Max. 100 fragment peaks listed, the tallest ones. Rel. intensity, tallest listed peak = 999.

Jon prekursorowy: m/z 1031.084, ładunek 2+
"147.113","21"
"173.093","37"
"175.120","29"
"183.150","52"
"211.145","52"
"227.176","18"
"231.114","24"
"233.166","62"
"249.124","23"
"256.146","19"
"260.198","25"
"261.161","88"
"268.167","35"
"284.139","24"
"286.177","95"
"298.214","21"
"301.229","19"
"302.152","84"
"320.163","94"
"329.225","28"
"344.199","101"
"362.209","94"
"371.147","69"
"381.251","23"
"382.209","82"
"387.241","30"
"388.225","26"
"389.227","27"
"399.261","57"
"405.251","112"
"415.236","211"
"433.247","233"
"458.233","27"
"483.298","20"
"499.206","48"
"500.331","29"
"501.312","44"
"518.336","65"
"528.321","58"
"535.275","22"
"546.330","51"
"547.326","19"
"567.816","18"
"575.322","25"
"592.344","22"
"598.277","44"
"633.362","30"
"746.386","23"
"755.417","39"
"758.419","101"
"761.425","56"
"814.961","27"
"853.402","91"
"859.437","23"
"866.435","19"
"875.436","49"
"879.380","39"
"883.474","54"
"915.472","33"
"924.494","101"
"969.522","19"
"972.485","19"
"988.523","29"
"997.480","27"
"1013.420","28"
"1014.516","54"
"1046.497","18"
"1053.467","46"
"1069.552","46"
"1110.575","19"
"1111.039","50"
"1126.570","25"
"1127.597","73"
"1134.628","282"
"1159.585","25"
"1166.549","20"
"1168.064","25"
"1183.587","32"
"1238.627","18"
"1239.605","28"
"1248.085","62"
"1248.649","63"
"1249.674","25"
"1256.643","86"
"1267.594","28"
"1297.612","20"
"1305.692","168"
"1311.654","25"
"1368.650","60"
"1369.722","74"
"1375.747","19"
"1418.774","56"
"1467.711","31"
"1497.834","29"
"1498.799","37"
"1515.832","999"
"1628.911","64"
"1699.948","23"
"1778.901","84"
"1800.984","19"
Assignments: y1 (147.113); y2 (260.198); y5 (633.362); y6 (761.425); y7 (924.494); y9 (1134.628); y9++ (567.816); y11 (1305.692); y12 (1418.774); y13 (1515.832); y13++ (758.419); y14 (1628.911); y14++ (814.961); y15 (1699.948); y16 (1800.984); b2 (261.161); b3 (362.209); b4 (433.247); b5 (546.330); y13-H2O (1497.834); y13-NH3 (1498.799); b3-H2O (344.199); b4-H2O (415.236); b5-H2O (528.321); a2 (233.166); a4 (405.251); a5 (518.336); internal-TA (173.093); internal-LP-CO (183.150); internal-LP (211.145); internal-FT-H2O (231.114); internal-FT (249.124); internal-PLG (268.167); internal-TAL (286.177); internal-FTA-H2O (302.152); internal-FTA (320.163); internal-LPLG (381.251); internal-PLGN (382.209); internal-PLGNPI (592.344)
Call: IFTALPLGNPIYQMLELK (very high)
Mods: none | Elemental formula: C98H157N21O25S | Calculated monoisotopic mass: 2060.1380 Da | Taxon: Homo sapiens | Neutral mass: 2060.153 Da | Order taken from the database: I1-F2, G8-N9, P10-I11, M14-E16

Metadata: Organism: Homo sapiens. Sample conditions: strain: HEK293T; material: cells; genotype: overexpression of Flag-tagged human RIPK1; treatment: anti-Flag pull-down of Flag-RIPK1; extract: anti-Flag immunoprecipitate, in-gel tryptic digest. The peptides come from proteins digested with trypsin. The fragmentation method was HCD, and the measurements were made on Orbitrap Fusion.